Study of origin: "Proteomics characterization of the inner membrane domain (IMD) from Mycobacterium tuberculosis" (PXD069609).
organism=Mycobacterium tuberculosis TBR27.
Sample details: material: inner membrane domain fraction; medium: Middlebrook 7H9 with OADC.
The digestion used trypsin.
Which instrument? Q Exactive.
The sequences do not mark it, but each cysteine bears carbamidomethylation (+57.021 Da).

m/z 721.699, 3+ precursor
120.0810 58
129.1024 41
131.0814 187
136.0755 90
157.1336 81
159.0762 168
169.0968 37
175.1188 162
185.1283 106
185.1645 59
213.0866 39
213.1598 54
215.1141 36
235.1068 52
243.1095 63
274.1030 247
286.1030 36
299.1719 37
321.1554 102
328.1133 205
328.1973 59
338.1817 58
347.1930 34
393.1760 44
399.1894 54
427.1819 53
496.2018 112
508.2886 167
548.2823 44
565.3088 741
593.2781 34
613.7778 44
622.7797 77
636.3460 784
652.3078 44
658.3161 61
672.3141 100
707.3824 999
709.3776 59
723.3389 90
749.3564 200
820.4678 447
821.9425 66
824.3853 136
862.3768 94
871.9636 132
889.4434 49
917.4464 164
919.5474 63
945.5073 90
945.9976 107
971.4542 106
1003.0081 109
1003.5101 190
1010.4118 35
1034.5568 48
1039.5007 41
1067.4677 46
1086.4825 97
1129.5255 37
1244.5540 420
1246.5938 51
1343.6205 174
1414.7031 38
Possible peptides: {"SADFTARPAPDDVLAAGGLYR": 0.99}
Molecular formula: C95H147N27O31
Intensity explained: 80%
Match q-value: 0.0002
From protein: Biotin-dependent 3-methylcrotonyl-coenzyme A carboxylase alpha1 subunit (accA1, P9WPQ3)
Protein positions: 447-467
Explained peaks:
m/z 120.0810: Imm-F
m/z 131.0814: a2
m/z 136.0755: Imm-Y
m/z 157.1336: int LA-CO
m/z 159.0762: b2
m/z 169.0968: int PA
m/z 175.1188: y1
m/z 185.1283: int LA
m/z 185.1645: int VL-CO
m/z 213.0866: int PD
m/z 213.1598: int VL
m/z 274.1030: b3
m/z 299.1719: int AGGL
m/z 321.1554: y2-NH3
m/z 328.1133: int PDD
m/z 338.1817: y2
m/z 427.1819: int PDDV
m/z 496.2018: int PAPDD
m/z 508.2886: y4
m/z 548.2823: y5-NH3
m/z 565.3088: y5
m/z 613.7778: b12-H2O 2+
m/z 622.7797: b12 2+
m/z 636.3460: y6
m/z 672.3141: b13 2+
m/z 707.3824: y7
m/z 749.3564: b7
m/z 820.4678: y8
m/z 871.9636: y17 2+
m/z 889.4434: a9
m/z 917.4464: b9
m/z 1003.0081: y19 2+
m/z 1003.5101: y19 2+ iso1
m/z 1034.5568: y10
m/z 1129.5255: b11
m/z 1244.5540: b12
m/z 1343.6205: b13